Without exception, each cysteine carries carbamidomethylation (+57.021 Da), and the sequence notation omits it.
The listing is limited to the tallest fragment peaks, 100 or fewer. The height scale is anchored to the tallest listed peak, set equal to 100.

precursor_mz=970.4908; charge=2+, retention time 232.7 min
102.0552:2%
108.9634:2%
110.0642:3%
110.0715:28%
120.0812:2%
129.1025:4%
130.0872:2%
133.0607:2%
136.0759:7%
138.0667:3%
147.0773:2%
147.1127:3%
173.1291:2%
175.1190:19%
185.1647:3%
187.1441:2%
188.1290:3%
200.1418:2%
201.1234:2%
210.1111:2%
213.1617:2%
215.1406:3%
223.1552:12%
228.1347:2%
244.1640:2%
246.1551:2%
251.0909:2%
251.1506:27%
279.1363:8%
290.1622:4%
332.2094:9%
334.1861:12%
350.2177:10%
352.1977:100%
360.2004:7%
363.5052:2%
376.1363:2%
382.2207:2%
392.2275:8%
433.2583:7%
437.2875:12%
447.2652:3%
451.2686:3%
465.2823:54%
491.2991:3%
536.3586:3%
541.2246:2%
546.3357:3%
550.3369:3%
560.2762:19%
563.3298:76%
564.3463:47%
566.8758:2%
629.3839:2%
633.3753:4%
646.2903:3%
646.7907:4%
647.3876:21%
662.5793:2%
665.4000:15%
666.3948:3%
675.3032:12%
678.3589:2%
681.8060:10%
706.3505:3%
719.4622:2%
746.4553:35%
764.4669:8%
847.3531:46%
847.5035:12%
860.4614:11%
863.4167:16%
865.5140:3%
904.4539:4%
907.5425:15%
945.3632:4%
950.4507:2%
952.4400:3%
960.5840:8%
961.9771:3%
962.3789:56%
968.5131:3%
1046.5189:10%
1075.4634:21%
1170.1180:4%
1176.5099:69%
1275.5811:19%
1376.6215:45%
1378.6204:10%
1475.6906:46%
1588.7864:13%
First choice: TIHIVTVTIN[+0.9840]GDDAENAR
Assignment confidence: 99%
PTMs: deamidation on N10
Formula: C81H134N24O31
Calculated mass: 1938.9647 Da
Organism: Homo sapiens
Observed mass: 1938.967 Da
Marked peaks: 175.1190 (y1), 246.1551 (y2), 360.2004 (y3), 560.2762 (y5), 675.3032 (y6), 847.3531 (y8), 962.3789 (y9), 1075.4634 (y10), 1176.5099 (y11), 1275.5811 (y12), 1376.6215 (y13), 1475.6906 (y14), 1588.7864 (y15), 863.4167 (y16(2+)), 215.1406 (b2), 352.1977 (b3), 465.2823 (b4), 564.3463 (b5), 665.4000 (b6), 764.4669 (b7), 865.5140 (b8), 945.3632 (y9-NH3), 334.1861 (b3-H2O), 447.2652 (b4-H2O), 546.3357 (b5-H2O), 647.3876 (b6-H2O), 746.4553 (b7-H2O), 847.5035 (b8-H2O), 960.5840 (b9-H2O), 187.1441 (a2), 437.2875 (a4), 536.3586 (a5), 961.9771 (parent-NH3(2+)), 173.1291 (VT-CO internal), 185.1647 (IV-CO internal), 201.1234 (VT internal), 213.1617 (IV internal), 223.1552 (IH-CO internal), 251.1506 (IH internal), 350.2177 (HIV internal), 451.2686 (HIVT internal), 102.0552 (Imm-E), 110.0715 (Imm-H)

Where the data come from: Sample: Homo sapiens. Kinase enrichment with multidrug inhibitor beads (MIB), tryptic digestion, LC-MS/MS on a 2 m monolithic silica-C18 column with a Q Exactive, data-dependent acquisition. The peptide ions were fragmented by HCD.